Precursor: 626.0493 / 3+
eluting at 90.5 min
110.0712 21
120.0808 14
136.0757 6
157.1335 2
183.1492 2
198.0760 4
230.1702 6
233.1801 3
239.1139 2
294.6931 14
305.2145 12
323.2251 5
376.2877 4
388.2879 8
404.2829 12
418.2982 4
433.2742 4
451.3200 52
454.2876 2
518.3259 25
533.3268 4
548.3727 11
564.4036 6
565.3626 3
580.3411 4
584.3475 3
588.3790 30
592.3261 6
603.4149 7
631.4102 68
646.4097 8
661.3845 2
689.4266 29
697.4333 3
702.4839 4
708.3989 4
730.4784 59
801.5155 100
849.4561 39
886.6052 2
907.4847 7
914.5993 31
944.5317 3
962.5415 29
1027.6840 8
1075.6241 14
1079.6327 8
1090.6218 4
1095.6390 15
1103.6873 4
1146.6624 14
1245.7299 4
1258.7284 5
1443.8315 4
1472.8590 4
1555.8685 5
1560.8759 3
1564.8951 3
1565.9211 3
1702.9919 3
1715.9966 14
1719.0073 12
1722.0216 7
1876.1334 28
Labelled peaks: 451.32 -> y1 | 588.38 -> y2 | 294.69 -> y2²⁺ | 689.43 -> y3 | 849.46 -> y4 | 962.54 -> y5 | 1075.62 -> y6 | 1146.66 -> y7 | 1245.73 -> y8 | 1472.86 -> y10 | 404.28 -> b1 | 518.33 -> b2 | 631.41 -> b3 | 730.48 -> b4 | 801.52 -> b5 | 914.60 -> b6 | 1027.68 -> b7 | 944.53 -> y5-H2O | 376.29 -> a1 | 603.41 -> a3 | 702.48 -> a4 | 886.61 -> a6 | 1876.13 -> p | 239.11 -> internal TH | 110.07 -> imm. H | 305.21 -> tag ion
Peptide call: [TMTpro]-VNLVAILC[Carbamidomethyl]THK[TMTpro] (firm)
Modified residues: a TMTpro tag on the N-terminus, carbamidomethylation on C8 and a TMTpro tag on K11; Formula: C72[13C]14H148N18[15N]4O21S; Calculated mass: 1875.1261 Da; Precursor mass error: -0.0 ppm; Precursor neutral mass: 1875.126 Da; Residues the ladder does not order: none

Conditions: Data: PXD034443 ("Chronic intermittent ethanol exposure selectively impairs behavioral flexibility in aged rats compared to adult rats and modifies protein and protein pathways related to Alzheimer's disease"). The specimen is from Rattus norvegicus. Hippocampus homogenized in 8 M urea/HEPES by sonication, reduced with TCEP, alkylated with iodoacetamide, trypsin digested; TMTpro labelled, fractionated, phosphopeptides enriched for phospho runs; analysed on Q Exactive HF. Experimental condition: material: hippocampus; time: young adult (8 weeks old at start); tmt mix: ethanol gavage and water gavage rats; fraction: 4. Proteins were proteolysed with trypsin. The instrument in this experiment was Q Exactive HF.